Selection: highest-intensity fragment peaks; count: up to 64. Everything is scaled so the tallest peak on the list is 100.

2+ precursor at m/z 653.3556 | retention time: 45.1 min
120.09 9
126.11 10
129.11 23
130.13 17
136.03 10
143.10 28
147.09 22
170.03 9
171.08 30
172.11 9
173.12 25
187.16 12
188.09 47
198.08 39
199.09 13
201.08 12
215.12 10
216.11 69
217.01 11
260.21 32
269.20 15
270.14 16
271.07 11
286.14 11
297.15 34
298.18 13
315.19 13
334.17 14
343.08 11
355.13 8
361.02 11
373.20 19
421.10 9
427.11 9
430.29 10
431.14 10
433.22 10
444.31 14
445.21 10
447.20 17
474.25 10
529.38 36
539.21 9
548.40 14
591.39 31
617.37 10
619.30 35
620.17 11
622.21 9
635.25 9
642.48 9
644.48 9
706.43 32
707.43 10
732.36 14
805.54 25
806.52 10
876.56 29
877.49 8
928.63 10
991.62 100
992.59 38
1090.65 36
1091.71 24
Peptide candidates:
1. NTVDAVDFAILK, high
Modified residues: none | Elemental formula: C59H96N14O19 | Precursor mass error: -0.7 ppm | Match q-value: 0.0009 | Source protein: cellulase (Ccel_2162, B8I471) | Protein positions: 80-91 | Organism: Ruminiclostridium cellulolyticum | Order not fixed by the main ion series: N1-T2
Interpreted peaks:
120.09 9 imm F
126.11 10 ?
129.11 23 y1-H2O
130.13 17 ?
136.03 10 ?
143.10 28 ?
147.09 22 y1
170.03 9 ?
171.08 30 ?
172.11 9 ?
173.12 25 ?
187.16 12 ?
188.09 47 a2
198.08 39 b2-H2O
199.09 13 ?
201.08 12 ?
215.12 10 ?
216.11 69 b2
217.01 11 ?
260.21 32 y2
269.20 15 ?
270.14 16 ?
271.07 11 ?
286.14 11 ?
297.15 34 b3-H2O
298.18 13 ?
315.19 13 b3
334.17 14 ?
343.08 11 ?
355.13 8 ?
361.02 11 ?
373.20 19 y3
421.10 9 ?
427.11 9 ?
430.29 10 b4
431.14 10 ?
433.22 10 ?
444.31 14 y4
445.21 10 ?
447.20 17 ?
474.25 10 ?
529.38 36 ?
539.21 9 ?
548.40 14 ?
591.39 31 y5
617.37 10 ?
619.30 35 ?
620.17 11 ?
622.21 9 ?
635.25 9 ?
642.48 9 ?
644.48 9 prec-H2O++
706.43 32 y6
707.43 10 y6 13C
732.36 14 ?
805.54 25 y7
806.52 10 y7 13C
876.56 29 y8
877.49 8 y8 13C
928.63 10 ?
991.62 100 y9
992.59 38 y9 13C
1090.65 36 y10
1091.71 24 y10 13C

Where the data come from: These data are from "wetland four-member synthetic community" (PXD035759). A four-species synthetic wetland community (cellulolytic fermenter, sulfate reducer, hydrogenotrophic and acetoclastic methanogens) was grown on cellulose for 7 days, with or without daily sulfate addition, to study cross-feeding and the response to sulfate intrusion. Sample details: organism: Ruminiclostridium cellulolyticum + Desulfovibrio vulgaris + Methanospirillum hungatei + Methanosaeta concilii; strain: H10 + Hildenborough + JF-1 + GP6; material: cells (quad-culture cell pellet); medium: modified VM medium with 10 g/L cellulose. Proteins were proteolysed with trypsin. Fragmentation was carried out by HCD, with LTQ Orbitrap Elite as the instrument. The fragment scans are low resolution (about ±0.5 m/z).